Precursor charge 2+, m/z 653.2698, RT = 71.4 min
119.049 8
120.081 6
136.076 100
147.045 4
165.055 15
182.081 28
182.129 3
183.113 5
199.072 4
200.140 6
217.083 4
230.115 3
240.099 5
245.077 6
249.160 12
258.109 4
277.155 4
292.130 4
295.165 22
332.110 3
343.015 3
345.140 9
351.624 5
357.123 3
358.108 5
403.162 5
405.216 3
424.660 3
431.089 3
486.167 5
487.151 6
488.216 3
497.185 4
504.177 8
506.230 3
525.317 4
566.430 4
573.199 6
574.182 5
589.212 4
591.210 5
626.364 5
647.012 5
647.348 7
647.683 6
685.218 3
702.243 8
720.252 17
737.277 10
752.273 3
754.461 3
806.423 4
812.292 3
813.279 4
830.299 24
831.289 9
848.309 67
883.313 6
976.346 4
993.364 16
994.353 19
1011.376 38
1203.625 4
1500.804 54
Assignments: {"136.076": "immonium Y", "182.081": "y1", "199.072": "internal ES-H2O", "217.083": "internal ES", "230.115": "internal EQ-CO", "240.099": "internal EQ-H2O", "245.077": "internal DE", "258.109": "internal EQ", "277.155": "y2-H2O", "292.130": "internal QY", "295.165": "y2", "332.110": "internal DES", "345.140": "internal SEQ", "357.123": "b3-H2O", "358.108": "b3-NH3", "405.216": "internal QYL", "486.167": "b4-H2O", "487.151": "b4-NH3", "504.177": "b4", "573.199": "b5-H2O", "574.182": "b5-NH3", "591.210": "b5", "702.243": "b6-H2O", "720.252": "b6", "830.299": "b7-H2O", "831.289": "b7-NH3", "848.309": "b7", "993.364": "b8-H2O", "994.353": "b8-NH3", "1011.376": "b8"}
Candidates, best first: {"QMDESEQYLY": 0.99}
Modified residues: none | Precursor mass error: +1.5 ppm | Intensity explained: 66% | Protein: Kinesin-associated protein 3 (KIFAP3, Q92845) | Position in protein: 691-700 | Organism: Homo sapiens

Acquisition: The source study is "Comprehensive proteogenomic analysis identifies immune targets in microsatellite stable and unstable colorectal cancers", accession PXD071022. Sampled organism(s): Homo sapiens. Conditions of this sample: material: primary tumor tissue (large intestine); clinical group: colorectal adenocarcinoma; extract: HLA class I peptides (W6/32 immunoprecipitation). The spectra come from peptides that were not subjected to protease digestion. The experiment used Orbitrap Ascend as its mass spectrometer.